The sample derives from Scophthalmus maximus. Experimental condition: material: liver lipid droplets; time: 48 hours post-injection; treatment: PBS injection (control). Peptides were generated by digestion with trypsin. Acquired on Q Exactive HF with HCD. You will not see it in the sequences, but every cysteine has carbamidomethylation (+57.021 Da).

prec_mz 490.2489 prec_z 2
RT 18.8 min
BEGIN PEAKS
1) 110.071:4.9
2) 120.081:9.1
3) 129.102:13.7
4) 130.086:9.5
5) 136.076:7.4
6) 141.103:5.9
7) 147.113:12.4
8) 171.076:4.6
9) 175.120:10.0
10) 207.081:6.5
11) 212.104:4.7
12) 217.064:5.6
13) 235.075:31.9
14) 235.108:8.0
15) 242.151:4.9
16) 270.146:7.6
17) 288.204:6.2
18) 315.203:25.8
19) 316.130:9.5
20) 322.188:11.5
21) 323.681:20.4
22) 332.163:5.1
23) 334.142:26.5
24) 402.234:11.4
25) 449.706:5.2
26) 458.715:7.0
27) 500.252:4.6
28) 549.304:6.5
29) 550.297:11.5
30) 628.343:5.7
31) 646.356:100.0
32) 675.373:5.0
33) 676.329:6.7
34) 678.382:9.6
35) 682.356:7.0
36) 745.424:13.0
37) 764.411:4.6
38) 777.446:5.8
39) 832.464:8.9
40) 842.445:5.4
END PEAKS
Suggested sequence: M[+15.9949]SVPFSPAK
Chance of being right: 99%
Modified residues: oxidation on M1 | Molecular formula: C44H70N10O13S | Calculated monoisotopic mass: 978.4845 Da | Share of listed intensity explained: 74% | Backbone bonds with an ion: 7 of 8
Marked peaks:
BEGIN PEAKS
1) 110.071:4.9 (?)
2) 120.081:9.1 (imm F)
3) 129.102:13.7 (y1-H2O)
4) 130.086:9.5 (y1-NH3)
5) 136.076:7.4 (?)
6) 141.103:5.9 (?)
7) 147.113:12.4 (y1)
8) 171.076:4.6 (b2-CH4SO)
9) 175.120:10.0 (?)
10) 207.081:6.5 (a2)
11) 212.104:4.7 (?)
12) 217.064:5.6 (b2-H2O)
13) 235.075:31.9 (b2)
14) 235.108:8.0 (FS internal)
15) 242.151:4.9 (?)
16) 270.146:7.6 (b3-CH4SO)
17) 288.204:6.2 (?)
18) 315.203:25.8 (y3)
19) 316.130:9.5 (b3-H2O)
20) 322.188:11.5 (?)
21) 323.681:20.4 (y6++)
22) 332.163:5.1 (PFS internal)
23) 334.142:26.5 (b3)
24) 402.234:11.4 (y4)
25) 449.706:5.2 (?)
26) 458.715:7.0 (?)
27) 500.252:4.6 (PFSPA internal)
28) 549.304:6.5 (y5)
29) 550.297:11.5 (?)
30) 628.343:5.7 (y6-H2O)
31) 646.356:100.0 (y6)
32) 675.373:5.0 (?)
33) 676.329:6.7 (?)
34) 678.382:9.6 (?)
35) 682.356:7.0 (?)
36) 745.424:13.0 (y7)
37) 764.411:4.6 (?)
38) 777.446:5.8 (?)
39) 832.464:8.9 (y8)
40) 842.445:5.4 (?)
END PEAKS